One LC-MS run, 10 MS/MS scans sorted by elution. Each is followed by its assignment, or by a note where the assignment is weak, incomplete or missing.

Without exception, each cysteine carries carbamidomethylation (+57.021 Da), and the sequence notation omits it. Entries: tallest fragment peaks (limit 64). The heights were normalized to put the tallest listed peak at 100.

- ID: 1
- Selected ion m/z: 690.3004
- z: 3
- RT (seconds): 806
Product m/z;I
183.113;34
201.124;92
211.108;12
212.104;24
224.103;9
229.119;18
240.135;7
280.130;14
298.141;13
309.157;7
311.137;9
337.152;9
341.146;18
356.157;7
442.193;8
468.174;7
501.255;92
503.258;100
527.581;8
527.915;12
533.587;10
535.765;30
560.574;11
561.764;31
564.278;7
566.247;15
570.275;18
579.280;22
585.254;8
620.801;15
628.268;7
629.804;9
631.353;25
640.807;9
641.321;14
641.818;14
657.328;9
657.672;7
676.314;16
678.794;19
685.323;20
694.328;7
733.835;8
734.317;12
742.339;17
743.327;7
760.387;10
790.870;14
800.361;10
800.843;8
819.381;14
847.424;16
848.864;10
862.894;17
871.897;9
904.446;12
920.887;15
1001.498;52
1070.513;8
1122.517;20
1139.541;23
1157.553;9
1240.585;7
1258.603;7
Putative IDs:
  EVSGPNETSS[+79.9663]PGSEKPSGSR [confident, 98%]
Peak identities: 201.124: a2+, 211.108: b2-H2O+, 212.104: internal PN, 229.119: b2+, 298.141: b3-H2O+, 341.146: internal PNE, 356.157: internal SGPN, 442.193: internal PNET, 501.255: y10++, 503.258: y5+, 535.765: y11-H3PO4++, 579.280: y12-H3PO4++, 585.254: y17+++, 628.268: y12++, 629.804: y13-H3PO4++, 631.353: y6+, 678.794: y13++, 694.328: y14-H3PO4++, 734.317: y14-H2O++, 743.327: y14++, 760.387: y7+, 847.424: y8+, 848.864: y16++, 871.897: y18-H3PO4++, 904.446: y9+, 920.887: y18++, 1001.498: y10+, 1070.513: y11-H3PO4+, 1157.553: y12-H3PO4+, 1258.603: y13-H3PO4+

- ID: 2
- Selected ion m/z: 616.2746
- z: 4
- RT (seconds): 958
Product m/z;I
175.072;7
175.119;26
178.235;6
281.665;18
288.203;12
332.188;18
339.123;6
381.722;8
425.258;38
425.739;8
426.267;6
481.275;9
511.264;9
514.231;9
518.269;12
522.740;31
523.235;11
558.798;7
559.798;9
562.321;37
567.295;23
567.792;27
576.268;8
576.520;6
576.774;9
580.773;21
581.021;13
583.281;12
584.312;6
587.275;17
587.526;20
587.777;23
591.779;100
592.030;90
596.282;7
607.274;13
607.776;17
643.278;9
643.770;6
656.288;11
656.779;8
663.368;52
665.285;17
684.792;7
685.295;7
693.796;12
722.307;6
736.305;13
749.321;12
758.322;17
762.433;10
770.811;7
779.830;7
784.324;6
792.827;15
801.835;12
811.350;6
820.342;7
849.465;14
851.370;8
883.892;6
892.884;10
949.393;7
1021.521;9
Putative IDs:
  ERREEQTDTS[+79.9663]DGESVTHHIR [tentative, 50%]
  ERREEQTDT[+79.9663]SDGESVTHHIR [tentative, 45%]
  ERREEQT[+79.9663]DTSDGESVTHHIR [doubtful, 5%]
Same sequence; the site is what is uncertain.
Peak identities (first sequence): 175.119: y1+, 281.665: y4++, 288.203: y2+, 332.188: y5++, 381.722: y6++, 425.258: y3+, 518.269: y9++, 522.740: b8++, 562.321: y4+, 591.779: precursor-H3PO4++++, 592.030: precursor-H3PO4++++ isotope, 607.776: b10-H3PO4++, 663.368: y5+, 665.285: b11-H3PO4++, 693.796: b12-H3PO4++, 758.322: b13-H3PO4++, 762.433: y6+, 801.835: b14-H3PO4++, 849.465: y7+, 851.370: b15-H3PO4++

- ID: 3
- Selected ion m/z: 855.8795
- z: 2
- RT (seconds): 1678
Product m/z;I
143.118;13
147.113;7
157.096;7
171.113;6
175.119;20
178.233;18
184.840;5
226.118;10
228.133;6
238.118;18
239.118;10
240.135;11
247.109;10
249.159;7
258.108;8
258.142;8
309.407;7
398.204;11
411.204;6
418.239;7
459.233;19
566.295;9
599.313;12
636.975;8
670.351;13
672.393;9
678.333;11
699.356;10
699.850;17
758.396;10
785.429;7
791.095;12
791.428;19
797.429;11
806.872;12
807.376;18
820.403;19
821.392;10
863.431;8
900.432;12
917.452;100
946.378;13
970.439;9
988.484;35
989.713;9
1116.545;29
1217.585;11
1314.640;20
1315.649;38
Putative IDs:
  NTT[+79.9663]PTGAAPPAGMTSTR [leaning, 80%]
  NT[+79.9663]TPTGAAPPAGMTSTR [doubtful, 20%]
Same sequence; the site is what is uncertain.
Peak identities (first sequence): 175.119: y1+, 226.118: internal PAG, 240.135: internal AAP, 398.204: internal PTGAA, 459.233: y9++, 699.356: y15-H3PO4++, 820.403: y8+, 900.432: y9-NH3+, 917.452: y9+, 988.484: y10+, 1116.545: y12+, 1217.585: y13+, 1314.640: y14+

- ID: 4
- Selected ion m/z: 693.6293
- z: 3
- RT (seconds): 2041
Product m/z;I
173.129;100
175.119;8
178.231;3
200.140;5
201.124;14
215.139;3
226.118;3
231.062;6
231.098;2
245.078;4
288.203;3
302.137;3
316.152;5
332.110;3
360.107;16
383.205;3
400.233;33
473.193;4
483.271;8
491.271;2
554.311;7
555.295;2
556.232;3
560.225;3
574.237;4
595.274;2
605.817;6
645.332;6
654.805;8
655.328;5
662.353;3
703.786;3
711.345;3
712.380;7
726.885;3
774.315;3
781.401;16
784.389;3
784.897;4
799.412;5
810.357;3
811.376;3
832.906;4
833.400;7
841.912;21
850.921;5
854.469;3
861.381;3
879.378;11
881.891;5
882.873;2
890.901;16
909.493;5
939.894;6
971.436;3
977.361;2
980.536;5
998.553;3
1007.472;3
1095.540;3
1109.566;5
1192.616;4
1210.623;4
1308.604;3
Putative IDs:
  SIDDEITEAKS[+79.9663]GTAT[+79.9663]PQR [leaning, 65%]
  SIDDEIT[+79.9663]EAKSGTAT[+79.9663]PQR [doubtful, 30%]
Same sequence; the site is what is uncertain.
Peak identities (first sequence): 173.129: a2+, 175.119: y1+, 200.140: internal AK, 201.124: b2+, 215.139: internal IT, 226.118: internal PQ, 231.062: internal DD, 231.098: internal TE, 245.078: internal DE, 302.137: internal TEA, 316.152: b3+, 360.107: internal DDE, 383.205: y3-NH3+, 400.233: y3+, 473.193: internal IDDE, 483.271: y4-H3PO4+, 554.311: y5-H3PO4+, 560.225: b5+, 654.805: y12-H3PO4++, 703.786: y12++, 711.345: y13-H3PO4++, 712.380: y7-H3PO4+, 810.357: y7+, 833.400: y15-H3PO4++, 879.378: y8-H3PO4+, 890.901: y16-H3PO4++, 939.894: y16++, 977.361: y8+, 1007.472: y9-H3PO4+, 1308.604: y12-H3PO4+

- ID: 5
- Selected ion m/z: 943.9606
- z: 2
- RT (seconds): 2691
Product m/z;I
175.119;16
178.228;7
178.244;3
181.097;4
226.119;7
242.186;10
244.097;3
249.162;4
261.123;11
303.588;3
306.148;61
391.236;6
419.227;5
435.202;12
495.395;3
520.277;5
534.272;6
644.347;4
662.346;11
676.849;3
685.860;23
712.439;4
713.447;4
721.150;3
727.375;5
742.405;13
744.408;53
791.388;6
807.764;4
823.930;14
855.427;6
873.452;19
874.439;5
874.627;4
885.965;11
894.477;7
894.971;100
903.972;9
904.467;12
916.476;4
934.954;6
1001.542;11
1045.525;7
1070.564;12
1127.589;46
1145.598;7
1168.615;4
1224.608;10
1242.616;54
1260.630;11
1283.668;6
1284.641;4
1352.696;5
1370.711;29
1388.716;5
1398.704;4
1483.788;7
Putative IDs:
  AAYLKDGS[+79.9663]KEPIVEMR [confident, 99%]
Peak identities: 175.119: y1+, 242.186: internal LK, 306.148: b3+, 391.236: a4+, 419.227: b4+, 435.202: y3+, 520.277: internal YLKD, 534.272: y4+, 644.347: b6-H2O+, 662.346: b6+, 685.860: y12-H3PO4++, 727.375: y6-NH3+, 742.405: b14-H3PO4++, 744.408: y6+, 791.388: b14++, 823.930: y14-H3PO4++, 855.427: y7-H2O+, 873.452: y7+, 894.971: precursor-H3PO4++, 916.476: b9-H3PO4+, 934.954: precursor-H2O++, 1001.542: y8+, 1045.525: b10-H3PO4+, 1070.564: y9-H3PO4+, 1127.589: y10-H3PO4+, 1242.616: y11-H3PO4+, 1370.711: y12-H3PO4+, 1483.788: b14-H3PO4+

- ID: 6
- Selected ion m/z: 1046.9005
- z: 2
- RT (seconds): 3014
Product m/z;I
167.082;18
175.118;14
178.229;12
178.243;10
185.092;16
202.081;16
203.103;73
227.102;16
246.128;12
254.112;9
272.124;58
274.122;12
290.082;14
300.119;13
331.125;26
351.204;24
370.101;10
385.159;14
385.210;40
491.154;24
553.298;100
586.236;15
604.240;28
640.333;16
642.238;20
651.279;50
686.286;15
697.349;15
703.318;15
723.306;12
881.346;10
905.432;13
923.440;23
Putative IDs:
  SNECLVSDS[+79.9663]PEGSPALS[+79.9663]PS [fairly confident, 85%]
  SNECLVS[+79.9663]DSPEGSPALS[+79.9663]PS [doubtful, 10%]
Same sequence; the site is what is uncertain.
Peak identities (first sequence): 185.092: y2-H2O+, 202.081: b2+, 203.103: y2+, 227.102: internal PE, 246.128: internal CL-CO, 272.124: y3-H3PO4+, 274.122: internal CL, 290.082: internal EC, 331.125: b3+, 370.101: y3+, 385.210: y4-H3PO4+, 491.154: b4+, 553.298: y6-H3PO4+, 586.236: b5-H2O+, 604.240: b5+, 640.333: y7-H3PO4+, 651.279: y6+, 686.286: b6-NH3+, 697.349: y8-H3PO4+, 703.318: b6+, 923.440: y10-H3PO4+

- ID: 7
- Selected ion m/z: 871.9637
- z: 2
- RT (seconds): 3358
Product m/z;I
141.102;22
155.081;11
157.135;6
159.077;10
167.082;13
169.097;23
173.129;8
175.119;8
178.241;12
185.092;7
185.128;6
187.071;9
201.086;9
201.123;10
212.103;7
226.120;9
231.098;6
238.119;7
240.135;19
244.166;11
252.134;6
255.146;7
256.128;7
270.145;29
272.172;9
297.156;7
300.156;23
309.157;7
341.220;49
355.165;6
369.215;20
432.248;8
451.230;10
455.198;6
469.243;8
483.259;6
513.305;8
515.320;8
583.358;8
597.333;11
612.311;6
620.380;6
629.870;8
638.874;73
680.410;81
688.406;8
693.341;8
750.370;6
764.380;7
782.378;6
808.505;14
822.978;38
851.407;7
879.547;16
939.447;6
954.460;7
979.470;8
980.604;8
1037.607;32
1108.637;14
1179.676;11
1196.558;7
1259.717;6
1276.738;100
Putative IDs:
  SLS[+79.9663]VPAAGTAKPPTLPR [leaning, 80%]
  S[+79.9663]LSVPAAGTAKPPTLPR [doubtful, 15%]
Same sequence; the site is what is uncertain.
Peak identities (first sequence): 141.102: internal PA-CO, 159.077: internal GT, 169.097: internal PA, 173.129: a2+, 175.119: y1+, 201.123: b2+, 240.135: internal PAA, 255.146: y2-NH3+, 270.145: b3-H3PO4+, 272.172: y2+, 297.156: internal PAAG, 369.215: b4-H3PO4+, 469.243: internal PAAGTA, 583.358: y5+, 629.870: y13-H2O++, 638.874: y13++, 680.410: y6+, 688.406: y14++, 808.505: y7+, 822.978: precursor-H3PO4++, 879.547: y8+, 1037.607: y10+, 1108.637: y11+, 1179.676: y12+, 1259.717: y13-NH3+, 1276.738: y13+

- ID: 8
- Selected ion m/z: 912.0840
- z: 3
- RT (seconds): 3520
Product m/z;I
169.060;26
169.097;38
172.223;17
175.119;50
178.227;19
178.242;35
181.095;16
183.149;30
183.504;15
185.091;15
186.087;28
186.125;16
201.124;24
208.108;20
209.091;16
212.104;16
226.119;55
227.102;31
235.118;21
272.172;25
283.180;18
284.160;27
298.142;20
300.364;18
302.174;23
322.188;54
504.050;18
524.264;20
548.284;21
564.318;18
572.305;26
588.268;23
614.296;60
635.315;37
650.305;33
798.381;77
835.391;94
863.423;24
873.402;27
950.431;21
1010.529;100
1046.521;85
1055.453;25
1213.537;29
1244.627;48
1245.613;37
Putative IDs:
  KNVTES[+79.9663]SSFSGGDNPHVLYSPEFR [doubtful, 25%]
  KNVTESSSFS[+79.9663]GGDNPHVLYSPEFR [doubtful, 25%]
  KNVTESSS[+79.9663]FSGGDNPHVLYSPEFR [doubtful, 20%]
  KNVTESS[+79.9663]SFSGGDNPHVLYSPEFR [doubtful, 20%]
  anything else [doubtful, 10%]
Same sequence; the site is what is uncertain.
Peak identities (first sequence): 175.119: y1+, 226.119: y3++, 322.188: y2+, 548.284: y4+, 572.305: b5+, 635.315: y5+, 798.381: y6+, 1010.529: y8+

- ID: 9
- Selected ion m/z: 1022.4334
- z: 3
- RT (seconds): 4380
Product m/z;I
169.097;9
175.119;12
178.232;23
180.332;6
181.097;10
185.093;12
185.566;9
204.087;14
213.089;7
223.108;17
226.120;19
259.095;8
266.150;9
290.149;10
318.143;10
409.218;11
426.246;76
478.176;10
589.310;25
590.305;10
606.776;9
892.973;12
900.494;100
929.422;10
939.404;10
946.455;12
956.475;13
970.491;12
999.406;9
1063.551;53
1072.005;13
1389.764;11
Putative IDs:
  YS[+79.9663]PGYCSSDSPLDS[+79.9663]PTKYPTLYPPGR [doubtful, 15%]
  YS[+79.9663]PGYCSSDS[+79.9663]PLDSPTKYPTLYPPGR [doubtful, 15%]
  YSPGYCSSDS[+79.9663]PLDS[+79.9663]PTKYPTLYPPGR [doubtful, 10%]
  anything else [tentative, 60%]
Same sequence; the site is what is uncertain.
Peak identities (first sequence): 175.119: y1+, 185.093: internal SP, 318.143: internal PGY, 409.218: y4-NH3+, 426.246: y4+, 478.176: internal PGYC, 589.310: y5+, 900.494: y8+, 1063.551: y9+, 1389.764: y12+

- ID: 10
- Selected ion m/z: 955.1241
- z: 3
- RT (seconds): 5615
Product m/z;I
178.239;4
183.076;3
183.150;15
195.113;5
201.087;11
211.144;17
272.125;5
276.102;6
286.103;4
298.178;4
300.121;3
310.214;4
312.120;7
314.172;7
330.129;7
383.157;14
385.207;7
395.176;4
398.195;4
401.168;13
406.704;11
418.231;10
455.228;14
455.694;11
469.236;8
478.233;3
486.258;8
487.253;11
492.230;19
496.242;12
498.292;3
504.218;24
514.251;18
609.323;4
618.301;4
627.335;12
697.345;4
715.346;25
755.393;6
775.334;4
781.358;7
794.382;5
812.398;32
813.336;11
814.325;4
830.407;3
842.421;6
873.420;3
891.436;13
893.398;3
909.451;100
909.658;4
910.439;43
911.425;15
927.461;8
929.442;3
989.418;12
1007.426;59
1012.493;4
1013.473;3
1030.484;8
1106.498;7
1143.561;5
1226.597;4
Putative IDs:
  EAEALLQSMGLTTDSPIVPPPMS[+79.9663]PSSK [confident, 98%]
Peak identities: 183.076: b2-H2O+, 183.150: internal PI-CO, 195.113: internal PP, 201.087: b2+, 211.144: internal PI, 272.125: internal AEA, 276.102: internal SMG, 298.178: internal SPI, 300.121: internal DSP, 310.214: internal PIV, 312.120: b3-H2O+, 314.172: internal EAL, 330.129: b3+, 383.157: b4-H2O+, 385.207: internal AEAL, 401.168: b4+, 406.704: y8-H3PO4++, 418.231: y4+, 455.228: y9-H3PO4++, 455.694: y8++, 486.258: a5+, 487.253: y5-H3PO4+, 496.242: b5-H2O+, 504.218: y9++, 514.251: b5+, 609.323: b6-H2O+, 627.335: b6+, 715.346: y7-H3PO4+, 755.393: b7+, 812.398: y8-H3PO4+, 842.421: b8+, 909.451: y9-H3PO4+, 989.418: y9-H2O+, 1007.426: y9+, 1013.473: b10-NH3+, 1030.484: b10+, 1106.498: y10+, 1143.561: b11+, 1226.597: b12-H2O+

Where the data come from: Origin (species): Mus musculus. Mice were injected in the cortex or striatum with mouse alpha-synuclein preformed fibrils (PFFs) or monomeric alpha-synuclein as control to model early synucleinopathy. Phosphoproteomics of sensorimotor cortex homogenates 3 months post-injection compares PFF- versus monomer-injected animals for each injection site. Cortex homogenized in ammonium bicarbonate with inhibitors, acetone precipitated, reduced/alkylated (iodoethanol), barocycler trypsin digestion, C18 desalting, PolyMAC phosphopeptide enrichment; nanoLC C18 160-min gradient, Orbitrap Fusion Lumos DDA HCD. Sample details: strain: C57; material: sensorimotor cortex homogenate; treatment: monomeric alpha-synuclein (control); time: 3 months post-injection; extract: phosphopeptide enrichment (PolyMAC). The proteins were cleaved with trypsin. The mass spectrometer used was Orbitrap Fusion Lumos, with HCD as the fragmentation method.